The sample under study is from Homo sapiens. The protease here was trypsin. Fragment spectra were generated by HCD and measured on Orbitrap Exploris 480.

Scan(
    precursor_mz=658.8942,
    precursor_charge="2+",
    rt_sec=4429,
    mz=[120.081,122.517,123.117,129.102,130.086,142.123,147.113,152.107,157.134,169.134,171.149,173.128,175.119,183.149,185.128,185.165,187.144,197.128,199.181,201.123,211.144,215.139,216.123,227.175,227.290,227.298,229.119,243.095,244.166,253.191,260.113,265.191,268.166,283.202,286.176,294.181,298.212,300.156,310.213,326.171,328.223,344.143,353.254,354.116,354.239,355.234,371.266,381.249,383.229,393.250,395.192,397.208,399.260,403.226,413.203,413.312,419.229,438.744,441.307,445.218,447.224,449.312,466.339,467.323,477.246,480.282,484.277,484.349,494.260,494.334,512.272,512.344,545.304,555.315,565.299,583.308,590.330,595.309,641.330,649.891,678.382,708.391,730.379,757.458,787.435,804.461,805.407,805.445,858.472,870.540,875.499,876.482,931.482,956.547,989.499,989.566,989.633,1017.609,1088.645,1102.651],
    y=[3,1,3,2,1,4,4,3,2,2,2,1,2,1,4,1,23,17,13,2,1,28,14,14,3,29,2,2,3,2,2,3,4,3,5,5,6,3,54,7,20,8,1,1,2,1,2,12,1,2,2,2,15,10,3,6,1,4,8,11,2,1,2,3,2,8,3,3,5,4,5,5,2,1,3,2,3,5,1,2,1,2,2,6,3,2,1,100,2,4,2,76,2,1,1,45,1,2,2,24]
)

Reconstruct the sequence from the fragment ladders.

The precursor is at m/z 658.8942, its charge is 2+, and its neutral mass is 1315.774 Da.

y ladder, read from the C-terminal end, beginning with water plus a proton (19.018):
y1 147.113: +128.095 = K
y2 294.181: +147.068 = F
y3 393.250: +99.069 = V
y4 480.282: +87.032 = S
y5 595.309: +115.027 = tentatively D
y6 708.391: +113.082 = L/I
y7 805.445: +97.054 = P
y8 876.482: +71.037 = A
y9 989.566: +113.084 = L/I
y10 1102.651: +113.085 = L/I
From the end of the y ladder to the whole peptide (MH+): 214.13 = tentatively L/I + T, order unknown

b ladder (N-terminus first), start = proton (1.007):
b2 215.139: +214.132 = tentatively L/I + T, order unknown
b3 328.223: +113.084 = L/I
b4 441.307: +113.084 = L/I
b5 512.344: +71.037 = A

These steps get as far as [gap 214.132]LLAPL[gap 115.027]SVFK, leaving the gaps open. Each L may be isoleucine.

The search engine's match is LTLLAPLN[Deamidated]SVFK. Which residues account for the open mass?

- LT: calculated 214.132, observed 214.132
- N[Deamidated]: calculated 115.027, observed 115.027
Total: 1315.775 Da calculated, 1315.774 Da from the precursor.

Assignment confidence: 0.99
Assignments: [(120.081, "immonium F"), (129.102, "y_1-H2O"), (130.086, "y_1-NH3"), (147.113, "y_1"), (157.134, "LA-CO internal"), (183.149, "PL-CO internal"), (185.128, "LA internal"), (187.144, "a_2"), (197.128, "b_2-H2O"), (199.181, "LL-CO internal"), (201.123, "LN[Deamidated]-CO internal"), (211.144, "PL internal"), (215.139, "b_2"), (227.175, "LL internal"), (229.119, "LN[Deamidated] internal"), (294.181, "y_2"), (298.212, "LLA internal"), (310.213, "b_3-H2O"), (326.171, "PLN[Deamidated] internal"), (328.223, "b_3"), (393.250, "y_3"), (397.208, "APLN[Deamidated] internal"), (399.260, "TLLA internal"), (403.226, "y_7^2+"), (413.203, "PLN[Deamidated]S internal"), (413.312, "a_4"), (438.744, "y_8^2+"), (441.307, "b_4"), (480.282, "y_4"), (484.349, "a_5"), (494.334, "b_5-H2O"), (512.272, "PLN[Deamidated]SV internal"), (512.344, "b_5"), (595.309, "y_5"), (649.891, "prec-H2O^2+"), (708.391, "y_6"), (787.435, "y_7-H2O"), (805.445, "y_7"), (858.472, "y_8-H2O"), (876.482, "y_8"), (989.566, "y_9"), (1102.651, "y_10")]